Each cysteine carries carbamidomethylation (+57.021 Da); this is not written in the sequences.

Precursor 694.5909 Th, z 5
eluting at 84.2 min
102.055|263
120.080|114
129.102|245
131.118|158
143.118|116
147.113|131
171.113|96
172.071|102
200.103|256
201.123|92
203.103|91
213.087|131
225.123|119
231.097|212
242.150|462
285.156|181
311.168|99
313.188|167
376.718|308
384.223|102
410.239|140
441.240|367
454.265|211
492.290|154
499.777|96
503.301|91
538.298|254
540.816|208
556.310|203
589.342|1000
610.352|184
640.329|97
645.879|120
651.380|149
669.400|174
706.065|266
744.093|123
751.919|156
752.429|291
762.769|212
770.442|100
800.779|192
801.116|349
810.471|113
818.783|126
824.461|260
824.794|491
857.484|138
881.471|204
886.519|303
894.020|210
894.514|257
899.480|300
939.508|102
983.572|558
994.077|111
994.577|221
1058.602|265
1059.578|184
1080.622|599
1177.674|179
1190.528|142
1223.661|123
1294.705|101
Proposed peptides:
1. LQAAATLTEVANGIESLGVKPDLPPPPSKAPMKK (prob. 0.99)
Mods: none | Formula: C155H262N40O47S | Theoretical neutral mass: 3467.9062 Da | Mass error: +3.4 ppm | Share of listed intensity explained: 82% | Bonds covered: 21 of 33 | Organism: Homo sapiens | Measured neutral mass: 3467.918 Da | Stretches of unproven order: L1-Q2, A5-T6, G13-I14, S16-L17, G18-K20, P21-D22, P27-A30, P31-K33
Interpreted peaks: 147.11 -> y1 | 503.30 -> y4 | 886.52 -> y8 | 983.57 -> y9 | 492.29 -> y9^2 | 1080.62 -> y10 | 540.82 -> y10^2 | 1177.67 -> y11 | 589.34 -> y11^2 | 645.88 -> y12^2 | 751.92 -> y14^2 | 894.02 -> y17^2 | 994.08 -> y19^2 | 1058.60 -> y20^2 | 706.07 -> y20^3 | 762.77 -> y22^3 | 800.78 -> y23^3 | 824.46 -> y24^3 | 857.48 -> y25^3 | 242.15 -> b2 | 313.19 -> b3 | 384.22 -> b4 | 556.31 -> b6 | 669.40 -> b7 | 770.44 -> b8 | 899.48 -> b9 | 129.10 -> y1-H2O | 225.12 -> b2-NH3 | 538.30 -> b6-H2O | 651.38 -> b7-H2O | 752.43 -> b8-H2O | 881.47 -> b9-H2O | 143.12 -> internal VA-CO | 171.11 -> internal VA | 172.07 -> internal NG | 200.10 -> internal QA | 201.12 -> internal SL | 203.10 -> internal TE-CO | 213.09 -> internal PD | 231.10 -> internal TE | 285.16 -> internal VAN | 410.24 -> internal PPSK | 454.27 -> internal KPDL | 102.06 -> imm E | 801.12 -> y23^3 isotope | 824.79 -> y24^3 isotope | 894.51 -> y17^2 isotope | 994.58 -> y19^2 isotope

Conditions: Organism of origin: Homo sapiens. Experimental condition: extract: whole proteome; method: triplex SILAC (light/medium/heavy), basic reversed-phase fractionation, Q Exactive; silac mix: light DMSO, medium lenalidomide 1 uM, heavy lenalidomide 10 uM; fraction: 01. The peptides result from digestion with trypsin. Ion dissociation was performed by HCD.